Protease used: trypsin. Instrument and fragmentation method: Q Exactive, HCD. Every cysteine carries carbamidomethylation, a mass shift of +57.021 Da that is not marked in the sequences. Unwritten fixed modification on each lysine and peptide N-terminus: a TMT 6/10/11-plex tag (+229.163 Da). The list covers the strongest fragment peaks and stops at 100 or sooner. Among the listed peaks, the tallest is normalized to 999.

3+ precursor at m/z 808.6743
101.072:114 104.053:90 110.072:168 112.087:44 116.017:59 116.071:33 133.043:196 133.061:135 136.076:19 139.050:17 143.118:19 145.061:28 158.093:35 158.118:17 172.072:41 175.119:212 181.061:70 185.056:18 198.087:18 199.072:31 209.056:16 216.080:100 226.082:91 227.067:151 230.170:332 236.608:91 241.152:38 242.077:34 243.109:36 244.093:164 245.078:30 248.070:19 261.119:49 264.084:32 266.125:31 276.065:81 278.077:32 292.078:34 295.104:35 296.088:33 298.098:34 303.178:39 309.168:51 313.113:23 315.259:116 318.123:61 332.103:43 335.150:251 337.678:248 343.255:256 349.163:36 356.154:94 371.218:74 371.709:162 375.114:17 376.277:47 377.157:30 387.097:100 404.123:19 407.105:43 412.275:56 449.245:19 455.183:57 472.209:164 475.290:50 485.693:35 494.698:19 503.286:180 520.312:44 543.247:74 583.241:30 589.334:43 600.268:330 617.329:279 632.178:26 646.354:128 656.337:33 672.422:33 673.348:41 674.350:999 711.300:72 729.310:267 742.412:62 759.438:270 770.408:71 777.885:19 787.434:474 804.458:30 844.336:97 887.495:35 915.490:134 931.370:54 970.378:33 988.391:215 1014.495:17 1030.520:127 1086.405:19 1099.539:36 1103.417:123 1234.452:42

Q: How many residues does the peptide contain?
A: Number of residues: 19.

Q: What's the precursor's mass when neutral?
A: Computed: 2423.001 Da. Method: (m/z − 1.00728) × 3.

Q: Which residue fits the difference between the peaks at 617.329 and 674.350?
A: The observed gap, 57.021, agrees with the residue mass of glycine (G), 57.021.

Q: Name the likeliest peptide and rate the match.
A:
* LCNGIQDCMDGSDEGAHCR | confident, 99%

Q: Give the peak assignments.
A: 101.072 (imm Q) | 104.053 (imm M) | 110.072 (imm H) | 112.087 (imm R-NH3) | 133.043 (imm C(cam)) | 145.061 (int. GS) | 158.093 (y(1)-NH3) | 172.072 (int. NG) | 175.119 (y(1)) | 227.067 (int. DE-H2O) | 230.170 (tag ion) | 236.608 (y(3)^2+) | 244.093 (int. QD) | 245.078 (int. DE) | 248.070 (int. DC-CO) | 264.084 (int. CM-CO) | 266.125 (int. GAH) | 276.065 (int. DC) | 292.078 (int. CM) | 298.098 (int. HC) | 315.259 (a(1)) | 318.123 (y(2)-NH3) | 332.103 (int. CNG) | 335.150 (y(2)) | 343.255 (b(1)) | 356.154 (y(6)-H2O^2+) | 375.114 (int. DGSD) | 404.123 (int. QDC) | 407.105 (int. DCM) | 455.183 (y(3)-NH3) | 472.209 (y(3)) | 475.290 (a(2)) | 485.693 (y(9)-H2O^2+) | 494.698 (y(9)^2+) | 503.286 (b(2)) | 543.247 (y(4)) | 583.241 (y(5)-NH3) | 589.334 (a(3)) | 600.268 (y(5)) | 617.329 (b(3)) | 646.354 (a(4)) | 656.337 (b(4)-H2O) | 674.350 (b(4)) | 711.300 (y(6)-H2O) | 729.310 (y(6)) | 759.438 (a(5)) | 770.408 (b(5)-NH3) | 787.434 (b(5)) | 844.336 (y(7)) | 887.495 (a(6)) | 915.490 (b(6)) | 931.370 (y(8)) | 970.378 (y(9)-H2O) | 988.391 (y(9)) | 1030.520 (b(7)) | 1103.417 (y(10)) | 1234.452 (y(11))

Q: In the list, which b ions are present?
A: b1, b2, b3, b4, b5, b6 and b7.

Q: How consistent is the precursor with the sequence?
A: The theoretical m/z is 808.6715, which gives an error of +3.5 ppm.

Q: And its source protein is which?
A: Prolow-density lipoprotein receptor-related protein 1 (Lrp1, Q91ZX7), residues 92 to 110.

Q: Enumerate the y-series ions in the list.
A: y1, y2, y3, y4, y5, y6, y7, y8, y9, y10 and y11.